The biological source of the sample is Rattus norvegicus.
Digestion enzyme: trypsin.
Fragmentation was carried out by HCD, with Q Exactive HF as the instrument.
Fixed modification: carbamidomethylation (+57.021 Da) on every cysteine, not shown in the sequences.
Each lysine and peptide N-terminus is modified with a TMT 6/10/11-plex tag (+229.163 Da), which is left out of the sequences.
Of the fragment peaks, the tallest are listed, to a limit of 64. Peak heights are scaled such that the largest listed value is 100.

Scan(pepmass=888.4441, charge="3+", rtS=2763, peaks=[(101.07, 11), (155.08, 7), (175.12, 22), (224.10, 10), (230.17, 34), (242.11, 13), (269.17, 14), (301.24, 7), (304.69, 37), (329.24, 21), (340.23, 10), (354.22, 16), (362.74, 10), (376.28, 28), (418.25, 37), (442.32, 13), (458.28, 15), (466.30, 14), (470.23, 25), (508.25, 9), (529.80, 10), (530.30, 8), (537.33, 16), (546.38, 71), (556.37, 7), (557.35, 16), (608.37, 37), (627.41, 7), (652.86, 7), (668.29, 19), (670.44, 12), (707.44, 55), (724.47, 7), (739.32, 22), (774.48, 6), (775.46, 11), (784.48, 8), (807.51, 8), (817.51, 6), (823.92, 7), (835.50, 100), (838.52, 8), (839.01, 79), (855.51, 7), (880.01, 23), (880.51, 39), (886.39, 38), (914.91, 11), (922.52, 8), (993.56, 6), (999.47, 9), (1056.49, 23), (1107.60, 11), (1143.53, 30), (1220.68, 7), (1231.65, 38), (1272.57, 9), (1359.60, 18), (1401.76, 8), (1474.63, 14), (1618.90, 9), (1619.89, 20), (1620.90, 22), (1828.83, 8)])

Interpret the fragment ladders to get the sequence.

For precursor m/z 888.4441 and charge 3+: neutral mass 2662.310 Da.

Stepping through the y ions from the C-terminus, beginning from water plus a proton (19.018):
y1 175.12: +156.10 = R
y ion 508.25: +333.13 = perhaps F + W, or M(+15.99) + W (order unknown)
y ion 668.29: +160.04 = C(+57.02)
y ion 739.32: +71.03 = A
y ion 886.39: +147.07 = F
y ion 999.47: +113.08 = L/I
y ion 1056.49: +57.02 = G
y ion 1143.53: +87.04 = S
y ion 1272.57: +129.04 = E
y ion 1359.60: +87.03 = S
y ion 1474.63: +115.03 = D
y ion 1828.83: +354.20 = an open gap
Remaining mass between the last y ion and MH+: 834.49 = an open gap

b ions in order from the N-terminus, measured from a proton (1.007):
b1 329.24: +328.23 = V with the terminal +229.16
b2 466.30: +137.06 = H
b3 537.33: +71.03 = A
b4 608.37: +71.04 = A
b5 707.44: +99.07 = V
b6 835.50: +128.06 = Q

From these steps alone: VHAAVQ[354.20 Da]DSESGLFAC[333.13 Da]R. L = Leu or Ile.

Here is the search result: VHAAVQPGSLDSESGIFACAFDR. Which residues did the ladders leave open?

PGSL accounts for the 354.20 gap (calc. 354.190).
AFD accounts for the 333.13 gap (calc. 333.132).
Peptide mass: 2662.301 Da (calculated).

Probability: 0.99
Peaks accounted for: 835.50 (b6), 707.44 (b5), 886.39 (y7), 608.37 (b4), 418.25 (b6++), 304.69 (b4++), 230.17 (tag ion), 1143.53 (y10), 470.23 (internal-PGSLD), 1056.49 (y9), 175.12 (y1), 739.32 (y6), 329.24 (b1), 668.29 (y5), 1359.60 (y12), 354.22 (b5++), 537.33 (b3), 1474.63 (y13), 269.17 (b3++), 466.30 (b2), 242.11 (internal-PGS), 914.91 (y17++), 101.07 (imm. Q), 529.80 (b9-H2O++), 224.10 (internal-PGS-H2O), 508.25 (y4), 1272.57 (y11), 999.47 (y8), 1828.83 (y17), 807.51 (a6), 530.30 (b9-NH3++), 652.86 (b11++), 155.08 (internal-PG), 301.24 (a1), 823.92 (b15-H2O++)